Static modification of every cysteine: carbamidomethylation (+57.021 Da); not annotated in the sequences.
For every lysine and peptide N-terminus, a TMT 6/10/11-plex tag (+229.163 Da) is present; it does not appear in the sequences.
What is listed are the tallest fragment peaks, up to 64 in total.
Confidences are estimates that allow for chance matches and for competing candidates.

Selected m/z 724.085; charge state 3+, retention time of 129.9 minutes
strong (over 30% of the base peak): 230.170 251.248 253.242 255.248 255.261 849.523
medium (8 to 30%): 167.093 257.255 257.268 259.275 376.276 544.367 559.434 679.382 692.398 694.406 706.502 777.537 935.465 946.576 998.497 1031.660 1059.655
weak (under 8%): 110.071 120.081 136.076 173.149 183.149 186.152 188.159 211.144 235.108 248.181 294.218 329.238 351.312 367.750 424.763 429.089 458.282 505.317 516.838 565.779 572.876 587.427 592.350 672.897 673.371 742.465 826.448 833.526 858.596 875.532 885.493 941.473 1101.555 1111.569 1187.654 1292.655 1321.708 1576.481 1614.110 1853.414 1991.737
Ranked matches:
1. KFDPLIGDFSSEK (high)
Mods: only the fixed ones | Molecular formula: C92[13C]12H163N18[15N]3O28 | Intensity explained: 43% | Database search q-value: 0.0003 | Observed mass: 2169.233 Da | Stretches of unproven order: none
Annotated peaks:
mz,ion
120.08,imm(F)
230.17,cleaved tag
294.22,b1²⁺
367.75,b2²⁺
376.28,y1
505.32,y2
559.43,a1
587.43,b1
592.35,y3
672.90,b8²⁺
679.38,y4
706.50,a2
826.45,y5
849.52,b3
941.47,y6
946.58,b4
998.50,y7
1031.66,a5
1059.66,b5
1111.57,y8
1321.71,y10

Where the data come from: Sample species: Cyprinodon variegatus. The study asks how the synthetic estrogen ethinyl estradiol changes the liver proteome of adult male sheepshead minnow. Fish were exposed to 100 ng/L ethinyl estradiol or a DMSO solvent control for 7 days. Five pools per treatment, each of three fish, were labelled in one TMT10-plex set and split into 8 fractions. Liver proteins extracted in urea/thiourea/CHAPS by sonication, acetone precipitated, trypsin digested, TMT10-plex labelled, pooled, high-pH reversed-phase fractionated into 8 fractions; nanoLC (EASY-nLC) ESI-MS/MS on LTQ Orbitrap Elite. Experimental condition: run type: fraction series; material: liver; sex: male; TMT mix: 5 ethinyl estradiol 100 ng/L pools and 5 solvent control (DMSO) pools; time: 7 days exposure. The digesting enzyme was trypsin. Data acquired on LTQ Orbitrap Elite.